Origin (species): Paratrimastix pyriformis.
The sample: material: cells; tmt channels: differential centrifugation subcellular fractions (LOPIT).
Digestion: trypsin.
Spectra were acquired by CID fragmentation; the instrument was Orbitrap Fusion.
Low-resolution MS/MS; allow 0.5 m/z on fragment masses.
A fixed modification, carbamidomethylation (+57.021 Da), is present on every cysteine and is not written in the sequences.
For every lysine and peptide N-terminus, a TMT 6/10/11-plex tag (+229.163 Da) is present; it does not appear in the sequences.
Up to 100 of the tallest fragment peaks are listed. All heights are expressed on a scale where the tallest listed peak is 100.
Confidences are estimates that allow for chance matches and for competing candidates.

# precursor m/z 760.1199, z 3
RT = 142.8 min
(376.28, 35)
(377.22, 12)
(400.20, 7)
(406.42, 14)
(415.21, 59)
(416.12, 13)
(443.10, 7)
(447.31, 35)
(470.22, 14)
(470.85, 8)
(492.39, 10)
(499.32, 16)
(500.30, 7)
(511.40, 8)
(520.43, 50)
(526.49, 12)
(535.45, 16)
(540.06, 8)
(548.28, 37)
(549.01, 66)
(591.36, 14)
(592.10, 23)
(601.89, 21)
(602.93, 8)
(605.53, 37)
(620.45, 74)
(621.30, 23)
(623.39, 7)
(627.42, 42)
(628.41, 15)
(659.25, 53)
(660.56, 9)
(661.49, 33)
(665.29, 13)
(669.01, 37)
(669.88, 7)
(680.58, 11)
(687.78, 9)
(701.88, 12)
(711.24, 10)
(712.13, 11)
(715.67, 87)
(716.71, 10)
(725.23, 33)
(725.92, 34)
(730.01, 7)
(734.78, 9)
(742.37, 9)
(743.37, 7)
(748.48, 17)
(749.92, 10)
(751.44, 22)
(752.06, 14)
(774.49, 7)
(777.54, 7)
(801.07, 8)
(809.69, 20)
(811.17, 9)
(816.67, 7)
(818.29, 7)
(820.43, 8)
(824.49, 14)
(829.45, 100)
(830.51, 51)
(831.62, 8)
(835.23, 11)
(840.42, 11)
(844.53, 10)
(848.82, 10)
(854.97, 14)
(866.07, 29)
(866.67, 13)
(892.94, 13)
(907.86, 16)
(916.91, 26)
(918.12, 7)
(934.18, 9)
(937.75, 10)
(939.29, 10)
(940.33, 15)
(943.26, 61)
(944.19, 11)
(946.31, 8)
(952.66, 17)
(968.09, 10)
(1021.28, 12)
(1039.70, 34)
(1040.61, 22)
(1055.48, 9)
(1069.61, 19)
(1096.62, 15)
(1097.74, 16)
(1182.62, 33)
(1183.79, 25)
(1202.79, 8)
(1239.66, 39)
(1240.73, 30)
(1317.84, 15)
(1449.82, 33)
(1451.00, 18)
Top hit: GINLPQ(deam)TDLGPLPALTAK
Confidence: 50%
Other possibilities: GIN(deam)LPQTDLGPLPALTAK, probability 40%
Neutral mass: 2277.338 Da
Ion assignments (best match):
376.28	y1
447.31	y2
548.28	y3
661.49	y4
829.45	y6
1039.70	y8
520.43	y8 2+
1096.62	y9
549.01	y9 2+
605.53	y10 2+
940.33	y16 2+
400.20	b2
627.42	b4
1069.61	b8
1182.62	b9
592.10	b9 2+
1239.66	b10
620.45	b10 2+
669.01	b11 2+
1449.82	b12
725.23	b12 2+
809.69	b14 2+
866.07	b15 2+
943.26	b17-H2O 2+
377.22	y1 isotope
628.41	b4 isotope
830.51	y6 isotope
1040.61	y8 isotope
1183.79	b9 isotope
1240.73	b10 isotope
1451.00	b12 isotope